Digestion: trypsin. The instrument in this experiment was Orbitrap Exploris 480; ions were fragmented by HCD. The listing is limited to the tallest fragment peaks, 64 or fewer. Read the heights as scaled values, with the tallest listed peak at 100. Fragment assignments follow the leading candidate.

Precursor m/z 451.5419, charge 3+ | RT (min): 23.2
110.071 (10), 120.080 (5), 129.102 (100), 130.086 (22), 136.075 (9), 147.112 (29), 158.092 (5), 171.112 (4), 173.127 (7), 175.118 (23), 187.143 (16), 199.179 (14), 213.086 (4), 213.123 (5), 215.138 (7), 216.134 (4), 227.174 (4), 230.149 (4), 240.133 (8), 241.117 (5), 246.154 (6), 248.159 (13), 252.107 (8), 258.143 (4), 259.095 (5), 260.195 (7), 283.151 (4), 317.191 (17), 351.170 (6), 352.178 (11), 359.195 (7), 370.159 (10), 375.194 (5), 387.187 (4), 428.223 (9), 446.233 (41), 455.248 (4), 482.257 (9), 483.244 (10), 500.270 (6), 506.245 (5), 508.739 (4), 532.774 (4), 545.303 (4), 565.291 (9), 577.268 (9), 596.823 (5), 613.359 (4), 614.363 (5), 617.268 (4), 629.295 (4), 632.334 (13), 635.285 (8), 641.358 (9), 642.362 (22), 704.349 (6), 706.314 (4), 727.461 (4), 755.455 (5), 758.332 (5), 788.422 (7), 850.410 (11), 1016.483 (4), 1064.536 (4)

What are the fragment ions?
y4	446.233
y1	175.118
y3	317.191
b4-NH3	483.244
y5	577.268
y4-H2O	428.223
b4-H2O	482.257
b2-H2O	240.133
y2	246.154
b4	500.270
y1-NH3	158.092
b6-H2O	758.332
b2-NH3	241.117
b2	258.143
y6	706.314
a2	230.149
b5-H2O	629.295

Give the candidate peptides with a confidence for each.
EKLEM(+15.99)EMEAAR - firm

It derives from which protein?
Non-POU domain-containing octamer-binding protein (NONO, Q15233), residues 294 to 304.

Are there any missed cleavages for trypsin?
1 (after K2).

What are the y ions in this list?
y1, y2, y3, y4, y5 and y6.

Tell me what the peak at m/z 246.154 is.
m/z 246.154 represents y2, namely the last 2 residues (AR), charge 1+.